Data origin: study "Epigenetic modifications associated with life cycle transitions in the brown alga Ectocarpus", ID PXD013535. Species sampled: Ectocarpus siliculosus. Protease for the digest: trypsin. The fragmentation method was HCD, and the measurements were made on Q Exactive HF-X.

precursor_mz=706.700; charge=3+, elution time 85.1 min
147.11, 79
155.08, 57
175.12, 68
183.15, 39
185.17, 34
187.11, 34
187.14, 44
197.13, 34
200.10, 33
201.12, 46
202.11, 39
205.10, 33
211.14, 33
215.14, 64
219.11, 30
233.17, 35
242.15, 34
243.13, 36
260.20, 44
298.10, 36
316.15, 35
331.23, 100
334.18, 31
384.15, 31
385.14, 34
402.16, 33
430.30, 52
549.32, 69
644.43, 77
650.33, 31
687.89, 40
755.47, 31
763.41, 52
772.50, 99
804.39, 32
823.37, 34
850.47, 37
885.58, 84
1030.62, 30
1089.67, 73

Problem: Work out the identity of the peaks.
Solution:
  147.11 y1
  260.20 y2
  331.23 y3
  430.30 y4
  644.43 y6
  772.50 y7
  885.58 y8
  1089.67 y10
  200.10 b2
  402.16 b4
  755.47 y7-17
  298.10 b3-17
  384.15 b4-18
  385.14 b4-17
  155.08 int. PG
  187.14 int. TL-28
  197.13 int. TL-18
  205.10 int. GF
  215.14 int. TL
  242.15 int. LQ

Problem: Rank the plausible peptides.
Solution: QADSPGSNNGTGFLQTLVALK
ID confidence: secure, 99%

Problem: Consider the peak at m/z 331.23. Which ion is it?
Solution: The signal at m/z 331.23 corresponds to y3, namely the last 3 residues (ALK), charge 1+.

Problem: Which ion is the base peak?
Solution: m/z 331.23 is assigned as y3, that is, the last 3 residues (ALK), charge 1+.